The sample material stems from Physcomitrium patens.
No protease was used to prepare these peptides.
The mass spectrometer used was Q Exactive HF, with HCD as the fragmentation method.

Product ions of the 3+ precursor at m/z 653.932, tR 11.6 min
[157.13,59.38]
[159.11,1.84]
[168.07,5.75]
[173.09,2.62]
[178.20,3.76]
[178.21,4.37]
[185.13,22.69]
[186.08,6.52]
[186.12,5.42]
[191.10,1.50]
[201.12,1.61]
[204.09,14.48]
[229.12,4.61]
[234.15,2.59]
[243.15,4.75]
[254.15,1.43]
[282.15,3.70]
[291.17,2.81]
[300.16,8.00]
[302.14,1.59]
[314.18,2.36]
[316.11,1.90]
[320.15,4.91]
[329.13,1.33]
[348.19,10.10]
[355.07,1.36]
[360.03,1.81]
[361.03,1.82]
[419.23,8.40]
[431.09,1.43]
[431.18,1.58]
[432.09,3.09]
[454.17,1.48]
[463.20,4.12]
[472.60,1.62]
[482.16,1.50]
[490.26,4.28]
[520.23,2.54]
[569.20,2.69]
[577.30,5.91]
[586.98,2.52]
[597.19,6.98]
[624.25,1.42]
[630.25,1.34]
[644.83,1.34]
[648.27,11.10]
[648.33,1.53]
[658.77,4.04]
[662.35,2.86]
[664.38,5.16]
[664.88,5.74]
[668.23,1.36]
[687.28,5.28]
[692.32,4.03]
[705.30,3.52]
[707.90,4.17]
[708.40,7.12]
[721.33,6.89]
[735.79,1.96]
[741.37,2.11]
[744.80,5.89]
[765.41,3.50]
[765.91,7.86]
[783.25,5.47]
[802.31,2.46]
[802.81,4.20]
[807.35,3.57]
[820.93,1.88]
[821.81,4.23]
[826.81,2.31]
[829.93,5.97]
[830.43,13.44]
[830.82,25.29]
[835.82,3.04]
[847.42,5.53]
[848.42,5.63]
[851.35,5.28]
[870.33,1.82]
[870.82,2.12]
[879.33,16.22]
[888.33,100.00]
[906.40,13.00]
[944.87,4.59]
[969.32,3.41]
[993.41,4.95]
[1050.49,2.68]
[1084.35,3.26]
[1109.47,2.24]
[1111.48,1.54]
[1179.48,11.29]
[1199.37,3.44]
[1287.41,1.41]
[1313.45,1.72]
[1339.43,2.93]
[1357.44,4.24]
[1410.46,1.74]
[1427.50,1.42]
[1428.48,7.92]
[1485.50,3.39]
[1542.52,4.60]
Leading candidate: ALDGDDGHGEGEDDSAAGGKS
Match confidence: very high
Modified residues: none; Molecular formula: C75H114N24O38; Share of listed intensity explained: 57%; Backbone bonds with an ion: 17 of 20; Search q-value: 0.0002; Stretches of unproven order: G9-E10, G11-E12, K20-S21
Assignments: 157.13 [a2], 185.13 [b2], 186.12 [internal-GK], 201.12 [internal-LD-CO], 229.12 [internal-LD], 234.15 [y2], 243.15 [internal-GGK], 282.15 [b3-H2O], 291.17 [y3], 300.16 [b3], 314.18 [internal-AGGK], 316.11 [internal-EGE], 348.19 [y4], 419.23 [y5], 490.26 [y6], 577.30 [y7], 630.25 [y20^3+], 658.77 [y14^2+], 687.28 [y15^2+], 692.32 [y8], 735.79 [y16-H2O^2+], 744.80 [y16^2+], 802.31 [y17^2+], 802.81 [y17^2+ isotope], 807.35 [y9], 821.81 [y18-H2O^2+], 830.82 [y18^2+], 879.33 [y19-H2O^2+], 888.33 [y19^2+], 944.87 [y20^2+], 993.41 [y11], 1179.48 [y13]